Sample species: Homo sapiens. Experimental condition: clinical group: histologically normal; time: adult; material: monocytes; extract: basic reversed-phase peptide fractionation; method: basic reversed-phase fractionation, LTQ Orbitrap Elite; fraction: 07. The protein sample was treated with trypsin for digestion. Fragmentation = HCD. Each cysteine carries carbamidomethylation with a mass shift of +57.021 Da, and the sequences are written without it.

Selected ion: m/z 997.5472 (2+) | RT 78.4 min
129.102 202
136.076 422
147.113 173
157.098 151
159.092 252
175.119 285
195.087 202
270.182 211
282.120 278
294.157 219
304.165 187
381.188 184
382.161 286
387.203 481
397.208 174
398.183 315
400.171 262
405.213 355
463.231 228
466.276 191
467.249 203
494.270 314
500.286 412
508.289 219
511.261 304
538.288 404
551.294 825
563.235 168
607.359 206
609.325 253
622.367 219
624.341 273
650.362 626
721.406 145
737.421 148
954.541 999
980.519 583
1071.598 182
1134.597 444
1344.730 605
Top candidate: [+43.0058]-LLSHGVPLPNWLINSYK (99%)
Molecular formula: C94H144N24O24
Calculated monoisotopic mass: 1993.0785 Da
Precursor mass error: +0.7 ppm
Intensity explained: 54%
Backbone bonds with an ion: 11 of 16
Taxon: Homo sapiens
Measured neutral mass: 1993.080 Da
Matched peaks:
ion	m/z
a(1)	129.102
immonium Y	136.076
y(1)	147.113
b(1)	157.098
immonium W	159.092
internal HG	195.087
b(2)	270.182
internal SHG	282.120
internal HGV	294.157
internal SHGV	381.188
y(3)	397.208
internal PNW	398.183
a(4)	466.276
b(4)	494.270
b(5)	551.294
a(6)	622.367
y(5)	624.341
b(6)	650.362
internal PLPNWL	721.406
y(6)	737.421
b(10)	1071.598
y(9)	1134.597
y(11)	1344.730